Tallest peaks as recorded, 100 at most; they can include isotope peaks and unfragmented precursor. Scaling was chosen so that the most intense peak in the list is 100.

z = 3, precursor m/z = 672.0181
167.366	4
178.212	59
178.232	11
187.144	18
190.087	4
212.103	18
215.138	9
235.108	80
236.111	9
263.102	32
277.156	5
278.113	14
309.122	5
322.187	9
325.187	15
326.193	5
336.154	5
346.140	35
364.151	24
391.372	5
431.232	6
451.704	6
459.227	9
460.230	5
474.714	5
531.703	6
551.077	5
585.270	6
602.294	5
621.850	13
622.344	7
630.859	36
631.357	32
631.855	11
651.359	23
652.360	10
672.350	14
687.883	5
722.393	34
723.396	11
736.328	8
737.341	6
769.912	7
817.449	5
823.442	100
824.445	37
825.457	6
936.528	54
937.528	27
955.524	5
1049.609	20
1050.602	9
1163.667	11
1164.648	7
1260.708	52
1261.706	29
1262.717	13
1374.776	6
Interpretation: DFTIYNPNLLTASK(gg)FR (confidence 0.99)
PTMs: a diglycine remnant of ubiquitin on K14
Chemical formula: C92H140N24O27
Calculated monoisotopic mass: 2013.0320 Da
Matched intensity: 82%
Backbone bonds with an ion: 11 of 15
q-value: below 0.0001
From protein: Vang-like protein 1 (VANGL1, Q8TAA9)
Identified fragments: 322.187 y2, 651.359 y4, 722.393 y5, 823.442 y6, 936.528 y7, 1049.609 y8, 1163.667 y9, 1260.708 y10, 630.859 y10++, 687.883 y11++, 263.102 b2, 364.151 b3, 621.850 y10-H2O++, 622.344 y10-NH3++, 817.449 y13-NH3++, 346.140 b3-H2O, 459.227 b4-H2O, 736.328 b6-H2O, 235.108 a2, 336.154 a3, 187.144 int(TI-CO), 212.103 int(NP), 215.138 int(TI), 277.156 int(IY), 278.113 int(YN), 325.187 int(PNL), 236.111 a2 isotope, 326.193 int(PNL) isotope, 460.230 b4-H2O isotope, 631.357 y10++ isotope, 631.855 y10++ 2nd isotope, 652.360 y4 isotope, 723.396 y5 isotope, 824.445 y6 isotope, 937.528 y7 isotope, 1261.706 y10 isotope, 1262.717 y10 2nd isotope

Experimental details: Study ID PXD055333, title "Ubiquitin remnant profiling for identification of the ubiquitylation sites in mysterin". Derived from Homo sapiens. Experimental condition: strain: HEK293T; material: cells; extract: K-ε-GG ubiquitin remnant peptide enrichment. Protease: trypsin. Spectra from Orbitrap Fusion Lumos, fragmentation method HCD.